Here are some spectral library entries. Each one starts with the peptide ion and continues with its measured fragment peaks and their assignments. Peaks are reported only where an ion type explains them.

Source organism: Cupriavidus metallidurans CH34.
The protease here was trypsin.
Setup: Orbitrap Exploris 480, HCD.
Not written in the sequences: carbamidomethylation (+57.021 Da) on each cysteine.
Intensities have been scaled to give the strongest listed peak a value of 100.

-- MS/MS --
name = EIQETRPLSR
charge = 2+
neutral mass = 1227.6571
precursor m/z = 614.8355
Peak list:
605.830: 100 parent-18(2+)
215.139: 84 a2
472.288: 64 y4
175.119: 60 y1
365.221: 58 y6(2+)
969.511: 44 y8-17
550.315: 37 y9(2+)
841.451: 37 y7-17
712.409: 33 y6-17
1054.553: 19 b9
353.182: 18 b3-18
757.384: 17 b6
225.123: 14 b2-18
611.360: 13 y5-17
493.771: 12 y8(2+)
243.133: 12 b2
258.107: 10 internal-QE
455.259: 9 y4-17
262.151: 9 y2
485.258: 8 y8-17(2+)
158.092: 8 y1-17
986.528: 8 y8
1036.539: 8 b9-18
371.191: 7 b3
245.124: 7 y2-17
739.372: 6 b6-18
242.150: 6 internal-IQ
429.743: 5 y7(2+)
967.520: 4 b8
858.482: 4 y7
939.524: 3 a8
157.108: 3 y1-18
375.231: 3 y3
314.698: 3 y5(2+)
482.222: 3 b4-18
341.145: 3 internal-QET-18
500.229: 3 b4
484.769: 3 y8-18(2+)
949.506: 2 b8-18
541.804: 2 y9-17(2+)
230.111: 2 internal-QE-28
211.143: 2 internal-PL
240.096: 2 internal-QE-18
183.149: 2 internal-PL-28
356.217: 2 y6-18(2+)
359.156: 2 internal-QET
Estimated probability: 99%

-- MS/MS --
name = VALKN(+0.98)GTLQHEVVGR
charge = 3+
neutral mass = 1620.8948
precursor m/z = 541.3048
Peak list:
696.379: 100 y6
605.811: 97 y11(2+)
559.318: 82 y5
171.113: 70 b2
430.275: 51 y4
348.692: 50 y6(2+)
157.134: 48 internal-AL-28
548.300: 42 y10(2+)
175.119: 41 y1
824.435: 39 y7
670.363: 36 y12(2+)+i
1210.622: 33 y11
669.862: 33 y12(2+)
232.141: 31 y2
331.209: 30 y3
597.305: 27 y11-17(2+)
661.351: 25 y12-17(2+)
596.810: 21 b11(2+)
185.128: 18 internal-AL
242.185: 17 internal-LK
404.211: 17 y7-17(2+)
807.419: 17 y7-17
446.911: 16 y12(3+)
158.092: 15 y1-17
1095.602: 15 y10
274.103: 14 internal-N(+0.98)GT
256.092: 14 internal-N(+0.98)GT-18
508.281: 14 y14(3+)
403.720: 14 y7-18(2+)
937.511: 13 y8
539.293: 12 y10-18(2+)
215.113: 11 y2-17
660.842: 11 y12-18(2+)
685.385: 9 b7
588.301: 8 b11-17(2+)
Estimated probability: 99%

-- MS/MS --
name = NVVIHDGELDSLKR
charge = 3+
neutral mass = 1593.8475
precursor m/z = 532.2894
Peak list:
186.123: 100 a2
585.298: 77 y10(2+)
175.119: 66 y1
1032.532: 46 y9
917.506: 33 y8
214.118: 31 b2
503.326: 30 y4
618.355: 19 y5
200.138: 19 y3-17(2+)
641.842: 16 y11(2+)
691.880: 14 y12(2+)+i
646.833: 13 b12(2+)
691.374: 13 y12(2+)
576.292: 10 y10-18(2+)
731.445: 10 y6
1169.589: 8 y10
350.219: 7 internal-VIH
439.158: 6 internal-HDGE
313.188: 6 b3
366.174: 6 internal-IHD
158.091: 6 y1-17
465.243: 5 internal-VIHD
516.775: 5 y9(2+)
860.478: 5 y7
Estimated probability: 99%

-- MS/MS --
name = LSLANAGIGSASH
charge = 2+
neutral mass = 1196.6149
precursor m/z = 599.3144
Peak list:
156.076: 100 y1
628.303: 88 y7
201.123: 77 b2
458.200: 74 y5
243.108: 68 y2
173.129: 67 a2
296.197: 63 b3-18
699.337: 46 y8
813.380: 40 y9
884.424: 36 y10
183.113: 30 b2-18
314.146: 28 y3
401.178: 24 y4
571.284: 23 y6
186.088: 23 internal-AN
157.134: 19 internal-LA-28
314.209: 18 b3
867.391: 17 y10-17
185.128: 16 internal-LA
299.173: 15 internal-LAN
440.196: 15 y5-18
1084.543: 13 y12
272.162: 13 internal-SLA
610.299: 12 y7-18
796.354: 11 y9-17
225.098: 11 y2-18
143.118: 10 internal-GI-28
254.150: 10 internal-SLA-18
158.092: 9 internal-AN-28
171.112: 7 internal-GI
Estimated probability: 99%

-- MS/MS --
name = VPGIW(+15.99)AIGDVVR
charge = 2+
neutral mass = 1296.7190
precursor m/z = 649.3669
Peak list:
931.493: 100 y8
729.425: 63 y7
169.134: 63 a2
175.119: 59 y1
1101.597: 58 y10
197.129: 55 b2
268.166: 48 internal-PGI
545.305: 47 y5
658.390: 34 y6
242.150: 34 internal-AIG
254.150: 33 b3
373.256: 32 y3
599.838: 31 y11(2+)
158.093: 25 y1-17
470.242: 22 internal-PGIW(+15.99)
1044.572: 18 y9
159.092: 17 immonium W
Estimated probability: 90%